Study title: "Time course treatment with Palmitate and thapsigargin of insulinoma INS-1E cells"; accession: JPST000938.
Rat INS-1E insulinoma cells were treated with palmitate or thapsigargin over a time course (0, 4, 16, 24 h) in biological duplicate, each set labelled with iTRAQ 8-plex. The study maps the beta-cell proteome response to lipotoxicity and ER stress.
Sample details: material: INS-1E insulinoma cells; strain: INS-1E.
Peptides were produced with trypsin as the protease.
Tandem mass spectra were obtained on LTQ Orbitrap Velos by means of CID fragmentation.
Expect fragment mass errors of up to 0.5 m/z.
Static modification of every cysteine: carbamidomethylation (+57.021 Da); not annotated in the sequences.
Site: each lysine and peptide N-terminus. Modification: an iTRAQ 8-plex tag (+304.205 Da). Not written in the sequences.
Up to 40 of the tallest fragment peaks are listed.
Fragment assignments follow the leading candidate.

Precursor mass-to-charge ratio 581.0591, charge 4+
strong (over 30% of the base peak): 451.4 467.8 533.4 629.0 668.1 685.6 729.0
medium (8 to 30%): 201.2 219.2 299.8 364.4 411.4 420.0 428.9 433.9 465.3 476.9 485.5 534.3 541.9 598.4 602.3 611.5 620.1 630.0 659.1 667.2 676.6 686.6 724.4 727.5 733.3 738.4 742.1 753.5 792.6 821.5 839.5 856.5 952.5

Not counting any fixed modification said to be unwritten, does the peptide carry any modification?
Yes, it is modified: oxidation on M14.

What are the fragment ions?
y9^2+ (685.6) | y8^2+ (629.0) | b7^2+ (533.4) | y1 (451.4) | b10-H2O^2+ (668.1) | y5^2+ (485.5) | b6 (952.5) | b5-H2O (821.5) | y2 (598.4) | y10^2+ (742.1) | b5 (839.5) | y6^2+ (541.9) | y3 (727.5) | b1 (465.3) | y11^2+ (792.6) | b4 (738.4) | y4^2+ (428.9) | y3^2+ (364.4) | b9-H2O^2+ (611.5) | y2^2+ (299.8) | y4 (856.5)

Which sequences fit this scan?
CSDATLLSSLLEEM(ox)K, probability 99%

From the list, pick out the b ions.
b1, b4, b5, b6 and b7.

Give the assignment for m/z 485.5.
m/z 485.5 is assigned as y5^2+, that is, the last 5 residues (LEEMK), charge 2+.

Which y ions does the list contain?
y1, y2, y3, y4, y5, y6, y8, y9, y10 and y11.